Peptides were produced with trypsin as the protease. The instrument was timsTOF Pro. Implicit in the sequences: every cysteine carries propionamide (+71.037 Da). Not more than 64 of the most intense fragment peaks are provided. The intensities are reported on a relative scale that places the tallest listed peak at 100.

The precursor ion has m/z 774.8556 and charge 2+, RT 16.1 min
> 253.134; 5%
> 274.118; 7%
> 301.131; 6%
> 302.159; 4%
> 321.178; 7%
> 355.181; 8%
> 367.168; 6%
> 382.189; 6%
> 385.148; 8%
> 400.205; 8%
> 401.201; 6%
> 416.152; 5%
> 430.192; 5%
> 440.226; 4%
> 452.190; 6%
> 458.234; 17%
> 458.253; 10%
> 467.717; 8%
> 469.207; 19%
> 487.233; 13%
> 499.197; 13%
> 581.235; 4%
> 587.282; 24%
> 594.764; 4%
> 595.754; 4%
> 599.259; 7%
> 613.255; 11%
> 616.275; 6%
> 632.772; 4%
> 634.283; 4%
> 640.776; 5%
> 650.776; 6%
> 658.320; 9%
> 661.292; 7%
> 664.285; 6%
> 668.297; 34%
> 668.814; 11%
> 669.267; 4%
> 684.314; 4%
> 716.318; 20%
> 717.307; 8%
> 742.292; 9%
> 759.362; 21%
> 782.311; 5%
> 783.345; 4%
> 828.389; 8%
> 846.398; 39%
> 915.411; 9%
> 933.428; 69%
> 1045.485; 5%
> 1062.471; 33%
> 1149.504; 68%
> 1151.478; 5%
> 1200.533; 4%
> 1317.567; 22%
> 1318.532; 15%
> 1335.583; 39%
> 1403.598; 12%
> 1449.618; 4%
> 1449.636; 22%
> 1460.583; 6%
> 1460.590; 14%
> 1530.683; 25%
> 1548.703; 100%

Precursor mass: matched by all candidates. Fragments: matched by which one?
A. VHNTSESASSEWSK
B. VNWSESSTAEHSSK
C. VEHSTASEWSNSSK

Which one? B, VNWSESSTAEHSSK. Matched b and y ions by option: 2 for A, 14 for B and 2 for C.

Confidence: near certain
Ions assigned:
mz,ion
1548.70,prec
933.43,y9
1149.50,y11
846.40,y8
1335.58,y12
668.30,y12++
1062.47,y10
587.28,y5
1317.57,y12-H2O
759.36,y7
716.32,y13-H2O++
458.23,y4
487.23,b4
658.32,y6
915.41,y9-H2O
828.39,y8-H2O
321.18,y3
274.12,internal-WS
616.28,b5
382.19,b3-H2O
301.13,internal-NW
1449.62,y13
440.23,y4-H2O